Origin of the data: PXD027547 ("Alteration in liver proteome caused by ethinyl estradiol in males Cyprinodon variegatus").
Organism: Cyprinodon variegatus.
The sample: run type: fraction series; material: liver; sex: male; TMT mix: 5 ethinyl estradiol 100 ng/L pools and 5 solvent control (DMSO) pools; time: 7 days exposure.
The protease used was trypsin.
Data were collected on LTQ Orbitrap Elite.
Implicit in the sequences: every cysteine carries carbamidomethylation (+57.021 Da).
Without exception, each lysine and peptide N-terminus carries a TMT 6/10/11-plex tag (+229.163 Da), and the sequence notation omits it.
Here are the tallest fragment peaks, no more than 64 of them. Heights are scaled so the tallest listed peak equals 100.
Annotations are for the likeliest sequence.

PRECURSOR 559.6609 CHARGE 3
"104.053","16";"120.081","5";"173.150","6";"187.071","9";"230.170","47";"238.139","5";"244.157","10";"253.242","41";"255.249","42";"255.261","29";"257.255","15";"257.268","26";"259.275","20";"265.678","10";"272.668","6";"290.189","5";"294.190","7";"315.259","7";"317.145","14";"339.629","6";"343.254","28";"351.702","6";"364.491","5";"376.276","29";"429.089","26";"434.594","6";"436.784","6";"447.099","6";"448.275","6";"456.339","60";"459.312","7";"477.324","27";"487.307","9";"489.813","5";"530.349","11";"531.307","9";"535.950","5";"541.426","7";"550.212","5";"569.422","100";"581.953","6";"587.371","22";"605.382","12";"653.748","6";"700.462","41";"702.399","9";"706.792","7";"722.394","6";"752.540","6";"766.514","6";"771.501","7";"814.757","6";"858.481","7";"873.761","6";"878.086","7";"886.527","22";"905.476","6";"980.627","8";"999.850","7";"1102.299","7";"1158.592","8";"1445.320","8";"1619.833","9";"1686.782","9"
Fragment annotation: 376.276 y1 +K, 477.324 y2 +T, 605.382 y4 +GA, 343.254 b1 +L, 456.339 b2 +I, 569.422 b3 +L, 700.462 b4 +M, 771.501 b5 +A, 886.527 b6 +D, 459.312 y2-H2O, 530.349 y3-H2O, 265.678 y3-H2O++, 587.371 y4-H2O, 294.190 y4-H2O++, 702.399 y5-H2O, 351.702 y5-H2O++, 315.259 a1, 541.426 a3, 187.071 int AD, 104.053 M immonium, 230.170 tag ion
Match: LILMADADGATK
P(correct): 0.99
PTMs: only the fixed ones | Precursor error: +1.4 ppm | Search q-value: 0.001 | Protein match: Dolichyl-phosphate beta-glucosyltransferase (A0A3Q2DZY3) | Order not shown by the fragments: A7-D8, G9-A10